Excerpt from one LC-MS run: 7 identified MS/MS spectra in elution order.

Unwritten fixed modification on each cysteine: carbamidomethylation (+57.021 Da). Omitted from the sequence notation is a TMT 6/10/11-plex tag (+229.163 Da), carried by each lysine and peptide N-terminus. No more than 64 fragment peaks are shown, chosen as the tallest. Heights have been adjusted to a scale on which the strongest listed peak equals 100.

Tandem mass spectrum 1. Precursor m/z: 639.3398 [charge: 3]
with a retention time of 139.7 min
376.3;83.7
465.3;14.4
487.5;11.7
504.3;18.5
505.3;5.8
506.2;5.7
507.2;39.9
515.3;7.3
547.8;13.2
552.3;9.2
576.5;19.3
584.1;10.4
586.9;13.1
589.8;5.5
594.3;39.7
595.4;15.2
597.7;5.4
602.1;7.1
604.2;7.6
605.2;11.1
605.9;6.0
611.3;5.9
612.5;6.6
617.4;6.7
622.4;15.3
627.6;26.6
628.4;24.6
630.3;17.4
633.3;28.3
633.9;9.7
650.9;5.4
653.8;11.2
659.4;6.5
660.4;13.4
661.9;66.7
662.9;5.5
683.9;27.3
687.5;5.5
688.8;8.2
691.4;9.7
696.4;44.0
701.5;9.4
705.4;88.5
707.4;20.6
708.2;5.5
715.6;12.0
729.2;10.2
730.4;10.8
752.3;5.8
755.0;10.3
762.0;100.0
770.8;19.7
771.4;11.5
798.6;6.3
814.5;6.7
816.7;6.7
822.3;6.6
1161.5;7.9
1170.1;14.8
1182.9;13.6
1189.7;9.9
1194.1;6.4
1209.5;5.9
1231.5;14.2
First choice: NNLSASMFDLSMK (prob. 99%)
Mods: only the fixed ones
Peaks accounted for:
376.3;83.7 <y1>
465.3;14.4 <b7-H2O++>
487.5;11.7 <none>
504.3;18.5 <none>
505.3;5.8 <none>
506.2;5.7 <none>
507.2;39.9 <y2>
515.3;7.3 <none>
547.8;13.2 <b8++>
552.3;9.2 <none>
576.5;19.3 <none>
584.1;10.4 <none>
586.9;13.1 <none>
589.8;5.5 <none>
594.3;39.7 <y3>
595.4;15.2 <y3 isotope>
597.7;5.4 <none>
602.1;7.1 <none>
604.2;7.6 <none>
605.2;11.1 <b9++>
605.9;6.0 <none>
611.3;5.9 <none>
612.5;6.6 <none>
617.4;6.7 <none>
622.4;15.3 <none>
627.6;26.6 <none>
628.4;24.6 <none>
630.3;17.4 <y9++ or a4>
633.3;28.3 <none>
633.9;9.7 <none>
650.9;5.4 <none>
653.8;11.2 <none>
659.4;6.5 <none>
660.4;13.4 <none>
661.9;66.7 <b10++>
662.9;5.5 <none>
683.9;27.3 <none>
687.5;5.5 <none>
688.8;8.2 <none>
691.4;9.7 <none>
696.4;44.0 <b11-H2O++>
701.5;9.4 <none>
705.4;88.5 <b11++>
707.4;20.6 <y4>
708.2;5.5 <y4 isotope>
715.6;12.0 <none>
729.2;10.2 <b5>
730.4;10.8 <none>
752.3;5.8 <none>
755.0;10.3 <none>
762.0;100.0 <b12-H2O++>
770.8;19.7 <b12++>
771.4;11.5 <none>
798.6;6.3 <none>
814.5;6.7 <none>
816.7;6.7 <none>
822.3;6.6 <y5>
1161.5;7.9 <none>
1170.1;14.8 <none>
1182.9;13.6 <none>
1189.7;9.9 <none>
1194.1;6.4 <none>
1209.5;5.9 <b9>
1231.5;14.2 <none>

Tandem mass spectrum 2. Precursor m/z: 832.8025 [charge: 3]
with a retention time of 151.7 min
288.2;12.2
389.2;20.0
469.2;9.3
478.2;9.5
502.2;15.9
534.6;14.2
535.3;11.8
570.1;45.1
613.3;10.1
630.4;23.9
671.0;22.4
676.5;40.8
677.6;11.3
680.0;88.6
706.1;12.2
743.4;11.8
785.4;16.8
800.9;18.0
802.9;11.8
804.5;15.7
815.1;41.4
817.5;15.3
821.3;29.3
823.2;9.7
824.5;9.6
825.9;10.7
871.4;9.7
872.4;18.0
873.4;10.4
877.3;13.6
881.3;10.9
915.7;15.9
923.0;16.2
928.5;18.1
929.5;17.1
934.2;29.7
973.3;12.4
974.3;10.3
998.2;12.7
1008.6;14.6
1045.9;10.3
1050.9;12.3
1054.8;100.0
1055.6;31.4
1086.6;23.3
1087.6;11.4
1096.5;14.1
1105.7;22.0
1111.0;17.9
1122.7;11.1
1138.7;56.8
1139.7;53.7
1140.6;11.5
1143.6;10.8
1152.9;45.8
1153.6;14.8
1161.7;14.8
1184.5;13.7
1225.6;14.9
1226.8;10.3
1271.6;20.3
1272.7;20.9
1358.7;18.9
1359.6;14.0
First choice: QLENGTTLGQSPLGQIQLTIR (prob. 99%)
Mods: only the fixed ones
Peaks accounted for:
288.2;12.2 <y2>
389.2;20.0 <y3>
469.2;9.3 <none>
478.2;9.5 <none>
502.2;15.9 <y4>
534.6;14.2 <none>
535.3;11.8 <none>
570.1;45.1 <y10++>
613.3;10.1 <y11++ or y5-NH3>
630.4;23.9 <y5>
671.0;22.4 <b11-H2O++>
676.5;40.8 <none>
677.6;11.3 <none>
680.0;88.6 <b11++>
706.1;12.2 <y13++>
743.4;11.8 <y6>
785.4;16.8 <b13++>
800.9;18.0 <none>
802.9;11.8 <none>
804.5;15.7 <none>
815.1;41.4 <none>
817.5;15.3 <none>
821.3;29.3 <none>
823.2;9.7 <none>
824.5;9.6 <none>
825.9;10.7 <none>
871.4;9.7 <y7>
872.4;18.0 <b6>
873.4;10.4 <b6 isotope>
877.3;13.6 <none>
881.3;10.9 <none>
915.7;15.9 <none>
923.0;16.2 <none>
928.5;18.1 <y8>
929.5;17.1 <none>
934.2;29.7 <b16++>
973.3;12.4 <none>
974.3;10.3 <none>
998.2;12.7 <b17++>
1008.6;14.6 <none>
1045.9;10.3 <none>
1050.9;12.3 <none>
1054.8;100.0 <b18++>
1055.6;31.4 <none>
1086.6;23.3 <b8>
1087.6;11.4 <b8 isotope>
1096.5;14.1 <none>
1105.7;22.0 <none>
1111.0;17.9 <none>
1122.7;11.1 <none>
1138.7;56.8 <y10>
1139.7;53.7 <none>
1140.6;11.5 <none>
1143.6;10.8 <b9>
1152.9;45.8 <b20-H2O++>
1153.6;14.8 <none>
1161.7;14.8 <b20++>
1184.5;13.7 <none>
1225.6;14.9 <y11>
1226.8;10.3 <y11 isotope>
1271.6;20.3 <b10>
1272.7;20.9 <none>
1358.7;18.9 <b11>
1359.6;14.0 <b11 isotope>

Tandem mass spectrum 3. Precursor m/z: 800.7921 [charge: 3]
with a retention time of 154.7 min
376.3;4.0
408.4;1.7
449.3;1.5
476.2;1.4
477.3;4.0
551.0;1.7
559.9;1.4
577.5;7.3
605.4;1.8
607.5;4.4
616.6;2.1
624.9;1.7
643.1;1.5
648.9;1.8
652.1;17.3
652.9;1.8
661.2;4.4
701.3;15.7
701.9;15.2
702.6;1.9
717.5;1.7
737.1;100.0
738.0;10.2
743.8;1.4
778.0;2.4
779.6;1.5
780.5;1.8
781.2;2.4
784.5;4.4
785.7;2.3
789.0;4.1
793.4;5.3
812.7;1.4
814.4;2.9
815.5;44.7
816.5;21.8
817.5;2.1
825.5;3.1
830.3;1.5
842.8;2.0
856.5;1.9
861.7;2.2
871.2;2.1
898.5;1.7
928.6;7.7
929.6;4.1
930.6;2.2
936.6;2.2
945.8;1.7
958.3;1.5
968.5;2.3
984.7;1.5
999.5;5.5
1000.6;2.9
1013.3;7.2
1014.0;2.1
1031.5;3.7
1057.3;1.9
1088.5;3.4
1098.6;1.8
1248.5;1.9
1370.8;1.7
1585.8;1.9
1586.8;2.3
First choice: MPSESAAQSLAVALPLQTK (prob. 99%)
Mods: only the fixed ones
Peaks accounted for:
376.3;4.0 <y1>
408.4;1.7 <none>
449.3;1.5 <none>
476.2;1.4 <none>
477.3;4.0 <y2>
551.0;1.7 <none>
559.9;1.4 <none>
577.5;7.3 <none>
605.4;1.8 <none>
607.5;4.4 <b10-H2O++>
616.6;2.1 <none>
624.9;1.7 <none>
643.1;1.5 <none>
648.9;1.8 <none>
652.1;17.3 <b11++>
652.9;1.8 <none>
661.2;4.4 <none>
701.3;15.7 <b12++>
701.9;15.2 <none>
702.6;1.9 <none>
717.5;1.7 <none>
737.1;100.0 <b13++>
738.0;10.2 <none>
743.8;1.4 <none>
778.0;2.4 <none>
779.6;1.5 <none>
780.5;1.8 <none>
781.2;2.4 <none>
784.5;4.4 <b14-H2O++>
785.7;2.3 <none>
789.0;4.1 <none>
793.4;5.3 <b14++>
812.7;1.4 <none>
814.4;2.9 <b6-H2O>
815.5;44.7 <y5>
816.5;21.8 <y5 isotope>
817.5;2.1 <none>
825.5;3.1 <none>
830.3;1.5 <none>
842.8;2.0 <none>
856.5;1.9 <none>
861.7;2.2 <none>
871.2;2.1 <none>
898.5;1.7 <none>
928.6;7.7 <none>
929.6;4.1 <none>
930.6;2.2 <none>
936.6;2.2 <none>
945.8;1.7 <none>
958.3;1.5 <none>
968.5;2.3 <none>
984.7;1.5 <none>
999.5;5.5 <y7>
1000.6;2.9 <y7 isotope>
1013.3;7.2 <none>
1014.0;2.1 <none>
1031.5;3.7 <b8>
1057.3;1.9 <none>
1088.5;3.4 <none>
1098.6;1.8 <none>
1248.5;1.9 <none>
1370.8;1.7 <none>
1585.8;1.9 <b14>
1586.8;2.3 <b14 isotope>

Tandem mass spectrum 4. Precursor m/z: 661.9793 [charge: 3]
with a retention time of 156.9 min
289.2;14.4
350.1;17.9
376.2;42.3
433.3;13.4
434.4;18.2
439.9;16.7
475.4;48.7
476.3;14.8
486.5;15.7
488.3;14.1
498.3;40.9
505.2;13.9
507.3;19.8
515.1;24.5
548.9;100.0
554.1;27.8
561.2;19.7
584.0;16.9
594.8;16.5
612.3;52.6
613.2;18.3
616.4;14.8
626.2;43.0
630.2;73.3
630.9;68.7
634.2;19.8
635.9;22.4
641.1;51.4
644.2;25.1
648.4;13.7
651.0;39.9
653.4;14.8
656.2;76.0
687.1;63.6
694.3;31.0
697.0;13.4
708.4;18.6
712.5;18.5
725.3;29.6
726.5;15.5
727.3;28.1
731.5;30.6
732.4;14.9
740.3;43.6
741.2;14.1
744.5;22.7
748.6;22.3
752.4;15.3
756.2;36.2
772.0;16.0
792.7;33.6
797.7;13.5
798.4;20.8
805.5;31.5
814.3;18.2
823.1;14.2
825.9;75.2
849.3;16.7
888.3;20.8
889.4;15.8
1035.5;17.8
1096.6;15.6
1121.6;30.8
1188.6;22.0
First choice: GFPAEFAM[+15.9949]YLNYCR (prob. 99%)
Mods: oxidation on M8
Peaks accounted for:
289.2;14.4 <none>
350.1;17.9 <none>
376.2;42.3 <none>
433.3;13.4 <none>
434.4;18.2 <b2>
439.9;16.7 <none>
475.4;48.7 <b7++>
476.3;14.8 <none>
486.5;15.7 <none>
488.3;14.1 <none>
498.3;40.9 <y3>
505.2;13.9 <none>
507.3;19.8 <none>
515.1;24.5 <none>
548.9;100.0 <b8++>
554.1;27.8 <y8++>
561.2;19.7 <none>
584.0;16.9 <none>
594.8;16.5 <none>
612.3;52.6 <y4>
613.2;18.3 <y4 isotope>
616.4;14.8 <none>
626.2;43.0 <none>
630.2;73.3 <b9++>
630.9;68.7 <none>
634.2;19.8 <none>
635.9;22.4 <none>
641.1;51.4 <none>
644.2;25.1 <none>
648.4;13.7 <none>
651.0;39.9 <none>
653.4;14.8 <none>
656.2;76.0 <prec-H2O+++>
687.1;63.6 <b10++>
694.3;31.0 <none>
697.0;13.4 <none>
708.4;18.6 <y5-NH3>
712.5;18.5 <none>
725.3;29.6 <y5>
726.5;15.5 <y5 isotope>
727.3;28.1 <y11++>
731.5;30.6 <b5>
732.4;14.9 <b5 isotope>
740.3;43.6 <none>
741.2;14.1 <none>
744.5;22.7 <none>
748.6;22.3 <none>
752.4;15.3 <none>
756.2;36.2 <none>
772.0;16.0 <none>
792.7;33.6 <none>
797.7;13.5 <none>
798.4;20.8 <none>
805.5;31.5 <none>
814.3;18.2 <none>
823.1;14.2 <none>
825.9;75.2 <b12++>
849.3;16.7 <y13++>
888.3;20.8 <y6>
889.4;15.8 <none>
1035.5;17.8 <y7>
1096.6;15.6 <b8>
1121.6;30.8 <none>
1188.6;22.0 <none>

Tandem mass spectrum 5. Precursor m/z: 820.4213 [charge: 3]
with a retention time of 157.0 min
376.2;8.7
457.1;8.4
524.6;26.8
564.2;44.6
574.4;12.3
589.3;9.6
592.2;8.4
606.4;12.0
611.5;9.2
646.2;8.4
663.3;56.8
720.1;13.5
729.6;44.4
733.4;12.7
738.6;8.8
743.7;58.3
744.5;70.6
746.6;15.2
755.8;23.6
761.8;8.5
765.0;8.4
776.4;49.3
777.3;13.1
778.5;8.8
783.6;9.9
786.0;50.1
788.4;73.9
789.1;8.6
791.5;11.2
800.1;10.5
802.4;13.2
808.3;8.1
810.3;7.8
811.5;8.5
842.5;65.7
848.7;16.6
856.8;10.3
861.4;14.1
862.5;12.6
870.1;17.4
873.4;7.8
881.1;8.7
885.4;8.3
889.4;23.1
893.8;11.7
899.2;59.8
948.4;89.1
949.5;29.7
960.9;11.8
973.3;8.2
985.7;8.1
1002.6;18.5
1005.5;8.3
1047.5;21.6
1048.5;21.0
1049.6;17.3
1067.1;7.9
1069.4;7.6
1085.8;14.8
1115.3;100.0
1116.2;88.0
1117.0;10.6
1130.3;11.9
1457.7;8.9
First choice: ASWTWGPEGQGAILLVNCDR (prob. 90%)
Mods: only the fixed ones
Peaks accounted for:
376.2;8.7 <none>
457.1;8.4 <none>
524.6;26.8 <none>
564.2;44.6 <y4>
574.4;12.3 <b3>
589.3;9.6 <none>
592.2;8.4 <none>
606.4;12.0 <none>
611.5;9.2 <none>
646.2;8.4 <y5-NH3>
663.3;56.8 <y5>
720.1;13.5 <none>
729.6;44.4 <b12++>
733.4;12.7 <none>
738.6;8.8 <none>
743.7;58.3 <none>
744.5;70.6 <none>
746.6;15.2 <none>
755.8;23.6 <none>
761.8;8.5 <none>
765.0;8.4 <none>
776.4;49.3 <y6>
777.3;13.1 <y6 isotope>
778.5;8.8 <none>
783.6;9.9 <none>
786.0;50.1 <b13++>
788.4;73.9 <none>
789.1;8.6 <none>
791.5;11.2 <none>
800.1;10.5 <y15++>
802.4;13.2 <none>
808.3;8.1 <none>
810.3;7.8 <none>
811.5;8.5 <none>
842.5;65.7 <b14++>
848.7;16.6 <none>
856.8;10.3 <none>
861.4;14.1 <b5>
862.5;12.6 <none>
870.1;17.4 <none>
873.4;7.8 <none>
881.1;8.7 <none>
885.4;8.3 <none>
889.4;23.1 <y7>
893.8;11.7 <none>
899.2;59.8 <b15++>
948.4;89.1 <b16++>
949.5;29.7 <none>
960.9;11.8 <none>
973.3;8.2 <none>
985.7;8.1 <none>
1002.6;18.5 <y8>
1005.5;8.3 <b17++>
1047.5;21.6 <none>
1048.5;21.0 <none>
1049.6;17.3 <none>
1067.1;7.9 <none>
1069.4;7.6 <none>
1085.8;14.8 <b18++>
1115.3;100.0 <none>
1116.2;88.0 <none>
1117.0;10.6 <none>
1130.3;11.9 <none>
1457.7;8.9 <b12>

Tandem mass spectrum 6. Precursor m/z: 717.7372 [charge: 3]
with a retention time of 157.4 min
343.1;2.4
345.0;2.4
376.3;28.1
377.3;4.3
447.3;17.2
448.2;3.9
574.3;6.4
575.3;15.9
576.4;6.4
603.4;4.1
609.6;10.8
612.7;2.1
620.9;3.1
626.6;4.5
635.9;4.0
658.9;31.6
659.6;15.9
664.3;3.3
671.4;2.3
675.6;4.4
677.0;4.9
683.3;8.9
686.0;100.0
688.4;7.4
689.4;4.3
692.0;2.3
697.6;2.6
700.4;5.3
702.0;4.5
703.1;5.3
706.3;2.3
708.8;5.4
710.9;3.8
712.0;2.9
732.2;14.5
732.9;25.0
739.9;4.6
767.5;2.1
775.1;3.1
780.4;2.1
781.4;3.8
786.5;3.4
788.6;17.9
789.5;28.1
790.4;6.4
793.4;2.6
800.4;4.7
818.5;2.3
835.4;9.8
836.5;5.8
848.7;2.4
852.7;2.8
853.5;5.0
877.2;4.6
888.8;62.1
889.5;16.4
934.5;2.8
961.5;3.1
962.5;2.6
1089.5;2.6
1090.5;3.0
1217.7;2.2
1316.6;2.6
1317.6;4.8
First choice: NDFQNLQQVFLQAK (prob. 90%)
Mods: only the fixed ones
Peaks accounted for:
343.1;2.4 <none>
345.0;2.4 <none>
376.3;28.1 <y1>
377.3;4.3 <y1 isotope>
447.3;17.2 <y2>
448.2;3.9 <y2 isotope>
574.3;6.4 <none>
575.3;15.9 <y3>
576.4;6.4 <y3 isotope>
603.4;4.1 <none>
609.6;10.8 <b8++>
612.7;2.1 <none>
620.9;3.1 <none>
626.6;4.5 <none>
635.9;4.0 <none>
658.9;31.6 <b9++>
659.6;15.9 <none>
664.3;3.3 <none>
671.4;2.3 <y4-NH3>
675.6;4.4 <none>
677.0;4.9 <none>
683.3;8.9 <none>
686.0;100.0 <none>
688.4;7.4 <y4>
689.4;4.3 <y4 isotope>
692.0;2.3 <none>
697.6;2.6 <none>
700.4;5.3 <none>
702.0;4.5 <none>
703.1;5.3 <none>
706.3;2.3 <none>
708.8;5.4 <none>
710.9;3.8 <none>
712.0;2.9 <none>
732.2;14.5 <b10++>
732.9;25.0 <none>
739.9;4.6 <none>
767.5;2.1 <none>
775.1;3.1 <none>
780.4;2.1 <none>
781.4;3.8 <none>
786.5;3.4 <none>
788.6;17.9 <b11++>
789.5;28.1 <none>
790.4;6.4 <none>
793.4;2.6 <none>
800.4;4.7 <none>
818.5;2.3 <none>
835.4;9.8 <y5>
836.5;5.8 <y5 isotope>
848.7;2.4 <none>
852.7;2.8 <none>
853.5;5.0 <none>
877.2;4.6 <none>
888.8;62.1 <b13++>
889.5;16.4 <none>
934.5;2.8 <y6>
961.5;3.1 <b6>
962.5;2.6 <none>
1089.5;2.6 <b7>
1090.5;3.0 <none>
1217.7;2.2 <b8>
1316.6;2.6 <b9>
1317.6;4.8 <none>

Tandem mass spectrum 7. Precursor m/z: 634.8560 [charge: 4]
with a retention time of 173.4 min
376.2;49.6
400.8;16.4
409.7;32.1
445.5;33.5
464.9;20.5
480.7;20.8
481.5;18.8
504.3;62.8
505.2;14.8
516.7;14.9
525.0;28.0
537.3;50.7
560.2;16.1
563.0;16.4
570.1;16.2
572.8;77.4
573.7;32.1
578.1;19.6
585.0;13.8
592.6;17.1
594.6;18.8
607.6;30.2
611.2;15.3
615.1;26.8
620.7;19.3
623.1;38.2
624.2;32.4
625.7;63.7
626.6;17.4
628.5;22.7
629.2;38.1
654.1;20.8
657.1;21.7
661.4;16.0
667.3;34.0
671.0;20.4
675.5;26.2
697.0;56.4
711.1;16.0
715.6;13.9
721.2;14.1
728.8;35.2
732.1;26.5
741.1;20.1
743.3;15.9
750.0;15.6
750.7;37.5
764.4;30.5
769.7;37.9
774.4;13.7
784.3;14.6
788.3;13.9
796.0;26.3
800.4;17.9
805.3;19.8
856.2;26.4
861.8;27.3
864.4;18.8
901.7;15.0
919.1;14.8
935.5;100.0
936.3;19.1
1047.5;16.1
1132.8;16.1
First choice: HAPGLIAALAYETANFYQK (prob. 99%)
Mods: only the fixed ones
Peaks accounted for:
376.2;49.6 <y1>
400.8;16.4 <none>
409.7;32.1 <b6++>
445.5;33.5 <b7++>
464.9;20.5 <y5++>
480.7;20.8 <none>
481.5;18.8 <none>
504.3;62.8 <y2>
505.2;14.8 <y2 isotope>
516.7;14.9 <none>
525.0;28.0 <none>
537.3;50.7 <b9++>
560.2;16.1 <none>
563.0;16.4 <none>
570.1;16.2 <none>
572.8;77.4 <b10++>
573.7;32.1 <none>
578.1;19.6 <none>
585.0;13.8 <none>
592.6;17.1 <none>
594.6;18.8 <none>
607.6;30.2 <none>
611.2;15.3 <none>
615.1;26.8 <none>
620.7;19.3 <none>
623.1;38.2 <none>
624.2;32.4 <none>
625.7;63.7 <none>
626.6;17.4 <none>
628.5;22.7 <none>
629.2;38.1 <none>
654.1;20.8 <none>
657.1;21.7 <none>
661.4;16.0 <none>
667.3;34.0 <y3>
671.0;20.4 <none>
675.5;26.2 <none>
697.0;56.4 <y9++>
711.1;16.0 <none>
715.6;13.9 <none>
721.2;14.1 <none>
728.8;35.2 <none>
732.1;26.5 <none>
741.1;20.1 <none>
743.3;15.9 <none>
750.0;15.6 <none>
750.7;37.5 <none>
764.4;30.5 <none>
769.7;37.9 <b13++>
774.4;13.7 <none>
784.3;14.6 <none>
788.3;13.9 <none>
796.0;26.3 <none>
800.4;17.9 <b6-H2O>
805.3;19.8 <none>
856.2;26.4 <none>
861.8;27.3 <none>
864.4;18.8 <none>
901.7;15.0 <none>
919.1;14.8 <none>
935.5;100.0 <b16++>
936.3;19.1 <none>
1047.5;16.1 <none>
1132.8;16.1 <none>

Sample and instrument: Derived from Homo sapiens. Cleavage enzyme: trypsin. MS/MS on Orbitrap Fusion, fragmentation by CID. Fragment masses are of low resolution, good to about 0.5 m/z.